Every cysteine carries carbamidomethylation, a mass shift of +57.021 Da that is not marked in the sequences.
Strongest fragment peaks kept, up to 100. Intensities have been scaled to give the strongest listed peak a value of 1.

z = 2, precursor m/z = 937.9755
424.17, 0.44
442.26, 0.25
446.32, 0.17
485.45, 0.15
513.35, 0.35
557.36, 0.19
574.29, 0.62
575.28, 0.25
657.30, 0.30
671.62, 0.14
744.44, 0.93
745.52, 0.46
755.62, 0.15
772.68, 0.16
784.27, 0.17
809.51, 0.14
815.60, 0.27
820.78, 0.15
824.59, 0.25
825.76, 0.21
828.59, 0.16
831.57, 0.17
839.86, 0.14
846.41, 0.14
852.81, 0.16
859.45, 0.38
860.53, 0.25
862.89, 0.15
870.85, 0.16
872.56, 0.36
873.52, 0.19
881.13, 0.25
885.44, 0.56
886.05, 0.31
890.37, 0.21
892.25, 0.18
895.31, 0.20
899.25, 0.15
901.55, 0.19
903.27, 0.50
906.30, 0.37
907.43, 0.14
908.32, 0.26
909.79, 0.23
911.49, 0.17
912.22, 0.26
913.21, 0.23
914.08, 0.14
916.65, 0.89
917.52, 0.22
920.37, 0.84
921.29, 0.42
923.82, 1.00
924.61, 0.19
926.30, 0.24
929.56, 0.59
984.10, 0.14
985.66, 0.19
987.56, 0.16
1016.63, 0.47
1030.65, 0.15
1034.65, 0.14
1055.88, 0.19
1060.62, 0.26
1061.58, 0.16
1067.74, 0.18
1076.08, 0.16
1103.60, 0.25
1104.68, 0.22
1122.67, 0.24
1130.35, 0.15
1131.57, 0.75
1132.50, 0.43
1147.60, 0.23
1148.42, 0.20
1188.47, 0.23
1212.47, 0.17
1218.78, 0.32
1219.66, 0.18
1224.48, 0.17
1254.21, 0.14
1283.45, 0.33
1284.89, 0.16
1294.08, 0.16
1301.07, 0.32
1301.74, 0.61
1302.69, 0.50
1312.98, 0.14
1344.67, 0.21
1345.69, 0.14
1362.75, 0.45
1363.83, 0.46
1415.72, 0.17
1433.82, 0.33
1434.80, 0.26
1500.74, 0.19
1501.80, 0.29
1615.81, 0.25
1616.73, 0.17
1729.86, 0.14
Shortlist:
* [+43.0058]-ALTIAGSDSSGGAGIQADLK | highly likely
Precursor mass error: -0.9 ppm
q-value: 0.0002
Observed mass: 1873.936 Da
What each peak is: 744.44: y7 | 1131.57: b13 | 574.29: y5 | 1301.74: b15 | 929.56: y10 | 1302.69: b15 isotope | 1016.63: y11 | 1363.83: y15 isotope | 745.52: y7 isotope | 1362.75: y15 | 1132.50: b13 isotope | 859.45: b9 | 872.56: y9 | 513.35: b5 | 1433.82: y16 | 1218.78: y13 | 657.30: b7 | 815.60: y8 | 1060.62: b12 | 1434.80: y16 isotope | 1103.60: y12 | 881.13: y19²⁺ | 824.59: y18²⁺ | 860.53: b9 isotope | 442.26: b4 | 1615.81: b18 | 575.28: y5 isotope | 1188.47: b14 | 1104.68: y12 isotope | 1344.67: y15-H2O | 1500.74: b17 | 873.52: y9 isotope | 557.36: y5-NH3 | 1219.66: y13 isotope | 1415.72: y16-H2O | 831.57: a9 | 1616.73: b18 isotope | 446.32: y4 | 1061.58: b12 isotope | 485.45: a5

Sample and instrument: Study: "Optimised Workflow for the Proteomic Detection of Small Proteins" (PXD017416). The sample was prepared from Bacillus subtilis subsp. subtilis str. 168. Sample conditions: strain: 168 trp+; material: cells; extract: Lys-C digest; method: LTQ Orbitrap Elite, CID. Which fragmentation method? CID. The fragment scans are low resolution (about ±0.5 m/z).